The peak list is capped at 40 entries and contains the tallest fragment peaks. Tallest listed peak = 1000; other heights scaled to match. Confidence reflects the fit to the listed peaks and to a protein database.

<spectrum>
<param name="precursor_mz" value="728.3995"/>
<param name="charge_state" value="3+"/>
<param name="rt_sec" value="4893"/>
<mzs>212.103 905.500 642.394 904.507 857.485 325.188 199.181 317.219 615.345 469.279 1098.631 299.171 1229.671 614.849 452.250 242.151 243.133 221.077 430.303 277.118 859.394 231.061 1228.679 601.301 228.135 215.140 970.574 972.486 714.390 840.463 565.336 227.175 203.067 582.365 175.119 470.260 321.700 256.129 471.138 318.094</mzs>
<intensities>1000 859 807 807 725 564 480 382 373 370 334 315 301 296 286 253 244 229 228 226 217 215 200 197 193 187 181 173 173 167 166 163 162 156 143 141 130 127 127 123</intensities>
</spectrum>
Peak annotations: 175.119 = y1 | 642.394 = y6 | 321.700 = y6(2+) | 857.485 = y8 | 970.574 = y9 | 1098.631 = y11 | 859.394 = b8 | 972.486 = b9 | 840.463 = y8-NH3 | 256.129 = b3-H2O | 242.151 = LGA internal
Matches:
* ATTEEIDVLLGALQSPATVVR: 90%
Mods: none
Formula: C95H163N25O33
Theoretical neutral mass: 2182.1845 Da
Mass error: -3.6 ppm
Bonds covered: 7 of 20
Protein: TOG domain-containing protein (PSYICH_LOCUS787, A0A9P0G645)
Location: 618-638
Taxon: Psylliodes chrysocephalus
Observed mass: 2182.177 Da
Residues the ladder does not order: A1-V8, G11-A12, Q14-S15, P16-V20

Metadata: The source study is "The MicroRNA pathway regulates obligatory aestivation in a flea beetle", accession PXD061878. Taxon: Psylliodes chrysocephalus. The sample: material: whole body, adult females (pool of 4). Protease: trypsin. Instrument: Q Exactive, HCD.